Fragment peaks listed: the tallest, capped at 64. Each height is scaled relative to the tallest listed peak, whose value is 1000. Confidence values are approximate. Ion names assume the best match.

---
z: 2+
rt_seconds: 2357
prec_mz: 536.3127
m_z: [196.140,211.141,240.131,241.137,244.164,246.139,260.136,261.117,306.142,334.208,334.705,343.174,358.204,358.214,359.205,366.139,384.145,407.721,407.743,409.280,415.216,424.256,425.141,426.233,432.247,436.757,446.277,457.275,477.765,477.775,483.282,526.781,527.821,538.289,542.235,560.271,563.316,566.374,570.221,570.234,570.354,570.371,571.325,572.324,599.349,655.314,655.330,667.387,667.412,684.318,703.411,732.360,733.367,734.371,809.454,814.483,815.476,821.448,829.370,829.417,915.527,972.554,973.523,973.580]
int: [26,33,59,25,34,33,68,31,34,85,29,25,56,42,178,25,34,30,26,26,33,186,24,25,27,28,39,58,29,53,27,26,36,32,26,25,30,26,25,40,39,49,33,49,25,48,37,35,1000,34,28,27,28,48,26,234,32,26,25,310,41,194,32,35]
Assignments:
244.164 y2
358.204 y3
457.275 y4
570.354 y5
667.412 y6
334.208 y6^2
814.483 y7
407.743 y7^2
915.527 y8
972.554 y9
477.775 y9-18^2
240.131 b3-18
306.142 internal GTF
358.214 internal FPI
424.256 internal PIVN
Possible peptides:
  VGTFPIVNPK [almost certain, 99%]
Calculated mass: 1070.6124 Da
Precursor error: -1.5 ppm
Share of listed intensity explained: 52%
Backbone bonds with an ion: 8 of 9
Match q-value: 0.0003
Residues whose order the peaks leave open: P9-K10

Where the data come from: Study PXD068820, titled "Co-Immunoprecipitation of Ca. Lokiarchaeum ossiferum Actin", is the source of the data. The analysed material came from Candidatus Lokiarchaeum ossiferum. Recorded for this sample: material: formaldehyde-crosslinked cell lysate; treatment: anti-Lokiactin antibody pull-down; extract: immunoprecipitation, on-bead digest. Digestion: trypsin. The measurements were made on timsTOF HT.